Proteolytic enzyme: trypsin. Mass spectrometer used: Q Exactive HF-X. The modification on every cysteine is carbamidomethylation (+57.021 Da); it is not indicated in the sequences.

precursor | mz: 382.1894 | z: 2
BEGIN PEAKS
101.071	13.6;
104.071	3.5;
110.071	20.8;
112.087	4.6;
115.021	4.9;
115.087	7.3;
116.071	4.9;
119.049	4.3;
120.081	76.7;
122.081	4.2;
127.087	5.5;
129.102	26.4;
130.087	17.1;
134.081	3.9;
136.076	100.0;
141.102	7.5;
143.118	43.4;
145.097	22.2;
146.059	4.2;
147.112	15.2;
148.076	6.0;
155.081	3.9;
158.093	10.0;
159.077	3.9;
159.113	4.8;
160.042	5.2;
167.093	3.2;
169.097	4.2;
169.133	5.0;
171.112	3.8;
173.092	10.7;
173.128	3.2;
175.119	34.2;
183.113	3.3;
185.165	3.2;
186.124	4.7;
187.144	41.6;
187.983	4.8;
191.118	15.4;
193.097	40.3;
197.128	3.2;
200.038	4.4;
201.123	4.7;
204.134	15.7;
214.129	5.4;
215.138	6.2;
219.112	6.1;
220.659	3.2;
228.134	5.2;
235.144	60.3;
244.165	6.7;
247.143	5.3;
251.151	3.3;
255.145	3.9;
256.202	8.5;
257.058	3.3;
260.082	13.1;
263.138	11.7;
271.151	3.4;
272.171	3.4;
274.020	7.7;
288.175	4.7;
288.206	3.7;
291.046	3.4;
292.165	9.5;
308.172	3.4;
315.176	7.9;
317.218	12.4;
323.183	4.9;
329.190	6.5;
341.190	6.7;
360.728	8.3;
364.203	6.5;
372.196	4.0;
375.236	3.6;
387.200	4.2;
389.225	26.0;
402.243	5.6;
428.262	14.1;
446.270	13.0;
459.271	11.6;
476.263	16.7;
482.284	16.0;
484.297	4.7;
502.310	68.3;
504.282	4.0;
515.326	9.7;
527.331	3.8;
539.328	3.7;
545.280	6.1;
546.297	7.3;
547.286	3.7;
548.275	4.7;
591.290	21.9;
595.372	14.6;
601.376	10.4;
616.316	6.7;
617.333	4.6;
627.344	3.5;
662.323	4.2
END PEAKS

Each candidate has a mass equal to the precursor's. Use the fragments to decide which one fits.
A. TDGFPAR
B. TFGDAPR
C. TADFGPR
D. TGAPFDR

Which one? C, TADFGPR. In terms of matched b and y ions, the counts are 2 for A, 3 for B, 7 for C and 3 for D.

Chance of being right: 0.99
Ions assigned:
ion	m/z
immonium R-NH3	112.087
immonium F	120.081
a2	145.097
b2-H2O	155.081
y1-NH3	158.093
b2	173.092
y1	175.119
y2-NH3	255.145
y2	272.171
y3	329.190
y4	476.263
y5	591.290
y6	662.323